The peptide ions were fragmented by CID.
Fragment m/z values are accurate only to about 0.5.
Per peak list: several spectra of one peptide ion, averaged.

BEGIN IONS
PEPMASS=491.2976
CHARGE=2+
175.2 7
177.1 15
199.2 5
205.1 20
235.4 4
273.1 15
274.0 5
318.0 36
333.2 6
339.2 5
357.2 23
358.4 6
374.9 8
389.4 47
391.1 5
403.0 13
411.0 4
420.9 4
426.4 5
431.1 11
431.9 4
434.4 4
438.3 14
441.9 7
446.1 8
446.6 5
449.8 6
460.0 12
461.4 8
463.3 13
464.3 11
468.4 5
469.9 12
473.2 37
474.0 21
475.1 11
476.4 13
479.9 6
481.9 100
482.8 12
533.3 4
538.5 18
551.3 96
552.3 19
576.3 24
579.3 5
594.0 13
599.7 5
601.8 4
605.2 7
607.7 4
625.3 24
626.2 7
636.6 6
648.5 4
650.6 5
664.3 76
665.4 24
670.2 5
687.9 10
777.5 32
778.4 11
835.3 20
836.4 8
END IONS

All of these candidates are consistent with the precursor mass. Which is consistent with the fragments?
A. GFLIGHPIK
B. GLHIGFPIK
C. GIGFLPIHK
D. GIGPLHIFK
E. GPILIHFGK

Option A. Ion matches (b and y): 11 for A, 4 for B, 3 for C, 3 for D and 4 for E.

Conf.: 98%
What each peak is: 177.1 (a2), 205.1 (b2), 318.0 (b3), 339.2 (y3-H2O), 357.2 (y3), 358.4 (y3 13C), 389.4 (y7++), 431.1 (b4), 481.9 (parent-H2O++), 533.3 (y5-H2O), 551.3 (y5), 552.3 (y5 13C), 625.3 (b6), 626.2 (b6 13C), 664.3 (y6), 665.4 (y6 13C), 777.5 (y7), 778.4 (y7 13C), 835.3 (b8), 836.4 (b8 13C)